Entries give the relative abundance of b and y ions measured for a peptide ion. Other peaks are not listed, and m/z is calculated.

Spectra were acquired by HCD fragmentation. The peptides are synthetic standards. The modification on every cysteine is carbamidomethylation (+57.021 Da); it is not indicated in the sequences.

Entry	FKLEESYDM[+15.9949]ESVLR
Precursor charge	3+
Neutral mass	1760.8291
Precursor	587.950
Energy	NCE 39
No.	m/z (Th)	int	assignment
1	175.119	84	y1
2	276.171	26	b2
3	288.203	44	y2
4	387.271	37	y3
5	389.255	16	b3
6	474.303	100	y4
7	518.297	4	b4
8	603.346	68	y5
9	647.340	5	b5
10	734.372	4	b6
11	750.381	12	y6
12	865.408	16	y7
13	1012.462	13	b8

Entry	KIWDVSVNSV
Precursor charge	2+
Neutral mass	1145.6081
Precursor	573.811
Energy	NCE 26
No.	m/z (Th)	int	assignment
1	118.086	33	y1
2	205.118	94	y2
3	242.186	9	b2
4	319.161	41	y3
5	428.266	26	b3
6	471.756	9	b8++
7	505.262	22	y5
8	515.272	41	b9++
9	543.293	16	b4
10	642.361	88	b5
11	729.393	55	b6
12	828.461	96	b7
13	942.504	100	b8
14	1029.536	29	b9

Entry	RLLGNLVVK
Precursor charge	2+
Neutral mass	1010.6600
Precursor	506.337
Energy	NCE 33
No.	m/z (Th)	int	assignment
1	147.113	46	y1
2	246.181	44	y2
3	277.674	2	b5++
4	334.216	11	b6++
5	345.250	5	y3
6	383.277	2	b3
7	383.750	2	b7++
8	440.298	3	b4
9	458.334	1	y4
10	554.341	59	b5
11	629.398	1	y6
12	667.425	100	b6
13	742.482	2	y7
14	766.493	91	b7
15	855.566	3	y8
16	865.562	32	b8

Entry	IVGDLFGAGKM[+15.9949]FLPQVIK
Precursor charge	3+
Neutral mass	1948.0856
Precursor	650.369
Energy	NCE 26
No.	m/z (Th)	int	assignment
1	147.113	1	y1
2	213.160	17	b2
3	260.197	1	y2
4	385.208	2	b4
5	584.377	7	y5
6	652.873	6	y12++
7	726.408	8	y13++
8	782.950	7	y14++
9	840.463	3	y15++
10	868.974	100	y16++
11	918.508	21	y17++
12	991.565	1	y8

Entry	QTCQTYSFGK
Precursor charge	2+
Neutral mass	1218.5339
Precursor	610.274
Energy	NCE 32
No.	m/z (Th)	int	assignment
1	147.113	31	y1
2	204.134	100	y2
3	230.114	23	b2
4	351.203	62	y3
5	390.144	23	b3
6	438.235	100	y4
7	495.721	15	y8++
8	546.245	4	y9++
9	702.346	83	y6
10	830.404	40	y7
11	990.435	55	y8
12	1073.436	6	b9
13	1091.483	18	y9

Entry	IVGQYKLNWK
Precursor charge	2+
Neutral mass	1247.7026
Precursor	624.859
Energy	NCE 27
No.	m/z (Th)	int	assignment
1	147.113	17	y1
2	213.160	40	b2
3	270.181	4	b3
4	333.192	13	y2
5	398.240	6	b4
6	447.235	9	y3
7	490.272	3	y7++
8	518.782	100	y8++
9	560.319	14	y4
10	561.303	4	b5
11	568.317	75	y9++
12	688.414	10	y5
13	689.398	7	b6
14	802.482	6	b7
15	851.477	31	y6
16	916.525	13	b8
17	979.536	5	y7
18	1036.557	92	y8
19	1102.604	9	b9
20	1135.626	8	y9

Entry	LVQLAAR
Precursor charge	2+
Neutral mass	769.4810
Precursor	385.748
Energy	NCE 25
No.	m/z (Th)	int	assignment
1	175.119	7	y1
2	213.160	20	b2
3	246.156	9	y2
4	279.672	7	y5++
5	317.193	18	y3
6	329.206	3	y6++
7	341.218	8	b3
8	430.277	32	y4
9	558.336	100	y5
10	657.404	13	y6

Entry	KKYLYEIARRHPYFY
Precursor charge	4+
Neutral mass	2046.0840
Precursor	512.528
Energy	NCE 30
No.	m/z (Th)	int	assignment
1	129.102	31	b2++
2	182.081	100	y1
3	257.197	3	b2
4	267.176	1	b4++
5	329.150	10	y2
6	348.708	2	b5++
7	420.261	2	b3
8	486.949	3	b11+++
9	505.589	2	y11+++
10	533.345	2	b4
11	555.286	8	y8++
12	573.654	23	b13+++
13	589.266	1	y4
14	611.828	28	y9++
15	622.677	25	b14+++
16	640.337	6	y14+++
17	676.349	50	y10++
18	757.881	20	y11++
19	814.423	5	y12++
20	895.954	2	y13++

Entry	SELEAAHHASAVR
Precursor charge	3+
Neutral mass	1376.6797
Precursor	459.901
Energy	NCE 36
No.	m/z (Th)	int	assignment
1	175.119	22	y1
2	217.082	58	b2
3	274.187	4	y2
4	320.680	26	y6++
5	330.166	3	b3
6	345.224	4	y3
7	389.209	43	y7++
8	424.728	11	y8++
9	432.257	25	y4
10	460.246	28	y9++
11	503.294	67	y5
12	524.768	21	y10++
13	581.310	21	y11++
14	640.353	100	y6
15	777.411	23	y7
16	848.449	9	y8
17	919.486	11	y9
18	1048.528	2	y10

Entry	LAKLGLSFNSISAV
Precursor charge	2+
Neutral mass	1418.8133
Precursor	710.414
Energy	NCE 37
No.	m/z (Th)	int	assignment
1	118.086	76	y1
2	185.128	45	b2
3	189.123	100	y2
4	276.155	34	y3
5	313.223	24	b3
6	389.239	2	y4
7	426.307	56	b4
8	472.782	13	b9++
9	476.271	2	y5
10	483.329	44	b5
11	516.298	15	b10++
12	596.413	49	b6
13	616.356	4	b12++
14	683.445	34	b7
15	830.513	28	b8
16	944.556	28	b9
17	1031.588	39	b10
18	1144.672	6	b11
19	1231.704	4	b12
20	1235.699	2	y12